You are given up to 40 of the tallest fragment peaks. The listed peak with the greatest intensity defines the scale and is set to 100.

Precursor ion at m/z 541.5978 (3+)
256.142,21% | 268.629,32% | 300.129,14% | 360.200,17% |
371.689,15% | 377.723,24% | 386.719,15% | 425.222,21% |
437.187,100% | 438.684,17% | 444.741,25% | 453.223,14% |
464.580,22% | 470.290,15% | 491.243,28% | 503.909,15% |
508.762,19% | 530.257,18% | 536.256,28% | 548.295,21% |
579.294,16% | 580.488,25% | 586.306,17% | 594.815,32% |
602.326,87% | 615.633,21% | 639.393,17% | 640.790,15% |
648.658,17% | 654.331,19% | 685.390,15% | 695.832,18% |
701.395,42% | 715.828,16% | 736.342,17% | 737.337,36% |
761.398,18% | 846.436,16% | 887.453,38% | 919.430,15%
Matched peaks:
| m/z | ion |
|---|---|
| 602.326 | y5 |
| 701.395 | y6 |
| 386.719 | y7 2+ |
| 887.453 | y8 |
| 508.762 | y9 2+ |
| 437.187 | b4 |
| 536.256 | b5 |
| 268.629 | b5 2+ |
| 736.342 | b7 |
| 300.129 | int. NGQ |
Peptide call: HNGQVAEDAVSRPKD
Posterior probability: 0.99
Molecular formula: C66H107N23O25
Explained intensity: 40%
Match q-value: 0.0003
Protein match: Neurosecretory protein VGF (Vgf, Q0VGU4)
Organism: Mus musculus
Precursor neutral mass: 1621.772 Da

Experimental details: The specimen is from Mus musculus. The study builds a DIA-MS peptidomics workflow for mouse plasma, using organ-derived peptides to make empirical spectral libraries. Peptide extracts from plasma and eleven organs were acquired by DDA and DIA, used to build libraries, and then applied to plasma DIA data. Conditions of this sample: material: hippocampus; extract: endogenous peptide extract. No protease was used to prepare these peptides. Instrument | timsTOF HT.